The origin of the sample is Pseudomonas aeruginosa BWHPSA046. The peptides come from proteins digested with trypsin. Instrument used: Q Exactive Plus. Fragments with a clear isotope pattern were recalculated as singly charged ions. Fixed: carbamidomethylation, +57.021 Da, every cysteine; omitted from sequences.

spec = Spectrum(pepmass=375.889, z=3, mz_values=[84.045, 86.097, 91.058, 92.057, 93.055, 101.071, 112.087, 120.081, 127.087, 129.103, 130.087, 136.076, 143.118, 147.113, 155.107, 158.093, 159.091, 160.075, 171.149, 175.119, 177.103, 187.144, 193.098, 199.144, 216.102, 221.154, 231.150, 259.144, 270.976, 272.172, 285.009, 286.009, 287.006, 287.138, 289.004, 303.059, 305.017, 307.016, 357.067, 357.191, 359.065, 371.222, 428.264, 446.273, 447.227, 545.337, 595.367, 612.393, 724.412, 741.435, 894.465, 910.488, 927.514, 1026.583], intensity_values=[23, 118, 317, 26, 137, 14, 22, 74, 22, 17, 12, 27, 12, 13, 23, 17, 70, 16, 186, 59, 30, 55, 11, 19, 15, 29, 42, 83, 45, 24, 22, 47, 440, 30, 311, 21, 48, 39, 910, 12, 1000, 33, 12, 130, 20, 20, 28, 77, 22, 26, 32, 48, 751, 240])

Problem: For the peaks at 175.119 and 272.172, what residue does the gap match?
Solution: Gap 97.053: proline (P), residue mass 97.053.

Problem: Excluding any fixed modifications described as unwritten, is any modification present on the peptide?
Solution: No, none to report.

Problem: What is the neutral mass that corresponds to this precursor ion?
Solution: Applying (m/z − 1.00728) × 3 yields 1124.645 Da.

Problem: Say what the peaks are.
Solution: 175.119 is y1 +R, 272.172 is y2 +P, 612.393 is y5 +ALR, 741.435 is y6 +E, 371.222 is y6^2, 927.514 is y7 +W, 1026.583 is y8 +V, 199.144 is b2 +VV, 158.093 is y1-NH3, 595.367 is y5-NH3, 724.412 is y6-NH3, 910.488 is y7-NH3, 171.149 is a2, 84.045 is imm(E-H2O), 86.097 is imm(L/I), 112.087 is imm(R-NH3), 159.091 is imm(W)

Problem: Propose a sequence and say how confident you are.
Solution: VVWEALRPR
Posterior probability: 99%